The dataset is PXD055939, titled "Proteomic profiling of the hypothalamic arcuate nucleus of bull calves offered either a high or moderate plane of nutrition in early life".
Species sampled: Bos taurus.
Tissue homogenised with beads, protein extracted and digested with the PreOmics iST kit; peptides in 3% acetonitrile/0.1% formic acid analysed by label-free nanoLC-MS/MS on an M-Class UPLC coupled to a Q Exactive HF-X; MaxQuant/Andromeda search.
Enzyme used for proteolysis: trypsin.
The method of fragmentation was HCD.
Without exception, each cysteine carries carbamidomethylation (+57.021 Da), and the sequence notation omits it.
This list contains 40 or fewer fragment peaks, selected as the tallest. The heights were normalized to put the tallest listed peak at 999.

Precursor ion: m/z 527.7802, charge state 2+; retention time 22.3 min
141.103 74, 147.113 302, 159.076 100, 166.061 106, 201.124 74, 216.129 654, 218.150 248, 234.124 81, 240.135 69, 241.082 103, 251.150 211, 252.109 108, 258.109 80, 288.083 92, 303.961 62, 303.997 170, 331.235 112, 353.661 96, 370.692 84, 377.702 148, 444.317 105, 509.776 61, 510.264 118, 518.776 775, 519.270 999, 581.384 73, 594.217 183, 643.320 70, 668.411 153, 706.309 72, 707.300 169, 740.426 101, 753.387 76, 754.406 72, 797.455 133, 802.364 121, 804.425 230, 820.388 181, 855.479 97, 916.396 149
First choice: QEESHLLAK
Chance of being right: 99%
Mods: none
Formula: C45H75N13O16
Error: +0.4 ppm
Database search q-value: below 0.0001
Protein match: Proenkephalin-A (PENK, P01211)
Location: 87-95
Species: Bos taurus
Precursor neutral mass: 1053.546 Da
Assignments: y1 = 147.11; y2-NH3 = 201.12; y2 = 218.15; b2-NH3 = 241.08; int HL = 251.15; b2 = 258.11; y3 = 331.24; b6-H2O 2+ = 353.66; y4 = 444.32; p-H2O 2+ = 518.78; p-NH3 2+ = 519.27; y5 = 581.38; b5-NH3 = 594.22; y6 = 668.41; b6-H2O = 706.31; b6-NH3 = 707.30; y7 = 797.46; b7-NH3 = 820.39